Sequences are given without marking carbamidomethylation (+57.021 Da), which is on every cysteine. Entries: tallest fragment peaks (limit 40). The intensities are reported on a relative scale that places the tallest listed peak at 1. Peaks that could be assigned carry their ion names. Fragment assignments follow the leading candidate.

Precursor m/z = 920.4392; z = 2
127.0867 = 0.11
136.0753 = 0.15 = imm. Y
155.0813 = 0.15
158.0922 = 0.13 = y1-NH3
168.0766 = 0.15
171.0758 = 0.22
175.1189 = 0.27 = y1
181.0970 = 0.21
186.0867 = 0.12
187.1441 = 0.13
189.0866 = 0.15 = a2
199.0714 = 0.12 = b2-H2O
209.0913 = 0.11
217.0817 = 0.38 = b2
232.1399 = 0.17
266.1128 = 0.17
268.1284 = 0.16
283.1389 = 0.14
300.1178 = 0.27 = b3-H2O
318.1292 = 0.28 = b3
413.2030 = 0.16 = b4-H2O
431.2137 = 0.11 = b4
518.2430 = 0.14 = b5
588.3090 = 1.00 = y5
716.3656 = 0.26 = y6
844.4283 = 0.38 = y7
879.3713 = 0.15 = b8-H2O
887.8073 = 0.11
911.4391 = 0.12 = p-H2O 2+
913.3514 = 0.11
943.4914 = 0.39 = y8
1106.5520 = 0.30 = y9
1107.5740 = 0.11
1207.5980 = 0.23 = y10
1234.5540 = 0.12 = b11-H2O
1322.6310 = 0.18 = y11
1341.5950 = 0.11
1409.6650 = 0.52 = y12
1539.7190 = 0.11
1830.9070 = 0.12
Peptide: TDTISDTYVQQPTSQR
Probability: 99%
Calculated monoisotopic mass: 1838.8646 Da | Bond coverage: 11 of 15 | Neutral mass: 1838.864 Da

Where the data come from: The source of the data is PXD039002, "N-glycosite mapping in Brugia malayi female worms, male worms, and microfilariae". The sample is from Brugia malayi. Conditions of this sample: material: whole worms; time: adult male; treatment: PNGase F deglycosylation in 18O water; extract: total tryptic peptides (no enrichment). The proteins were cleaved with trypsin. The instrument in this experiment was Q Exactive.